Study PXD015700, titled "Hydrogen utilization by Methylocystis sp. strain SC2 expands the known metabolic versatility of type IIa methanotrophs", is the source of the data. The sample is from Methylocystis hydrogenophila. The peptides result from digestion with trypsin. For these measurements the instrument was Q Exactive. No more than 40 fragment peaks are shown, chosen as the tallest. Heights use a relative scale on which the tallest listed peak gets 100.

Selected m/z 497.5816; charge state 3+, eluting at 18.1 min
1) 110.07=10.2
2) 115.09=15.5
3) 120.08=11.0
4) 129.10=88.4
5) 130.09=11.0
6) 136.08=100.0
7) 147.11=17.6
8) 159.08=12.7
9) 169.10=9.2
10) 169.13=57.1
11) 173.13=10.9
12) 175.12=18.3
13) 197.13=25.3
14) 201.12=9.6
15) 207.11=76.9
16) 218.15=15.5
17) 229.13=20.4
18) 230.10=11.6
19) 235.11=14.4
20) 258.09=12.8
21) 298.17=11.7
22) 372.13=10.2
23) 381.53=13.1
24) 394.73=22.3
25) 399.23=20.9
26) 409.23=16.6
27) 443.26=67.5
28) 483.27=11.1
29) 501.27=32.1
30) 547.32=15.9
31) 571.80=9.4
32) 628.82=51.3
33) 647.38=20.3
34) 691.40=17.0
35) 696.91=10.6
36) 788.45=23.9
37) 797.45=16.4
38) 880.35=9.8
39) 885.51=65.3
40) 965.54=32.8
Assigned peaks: 136.08: immonium Y, 207.11: a2, 443.26: y8^2+, 885.51: y8, 628.82: y12^2+, 788.45: y7, 394.73: y7^2+, 175.12: y1, 691.40: y6, 409.23: y3, 235.11: b2, 258.09: int. PC(cam), 230.10: int. PC(cam)-CO, 110.07: immonium H, 372.13: int. GGPC(cam), 571.80: y10^2+
Best match: AYGGPC(cam)PPPGKPHR (99%)
Mods: carbamidomethylation on C6
Molecular formula: C66H99N21O17S
Error: -1.3 ppm
Matched intensity: 51%
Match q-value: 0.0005
Observed mass: 1489.723 Da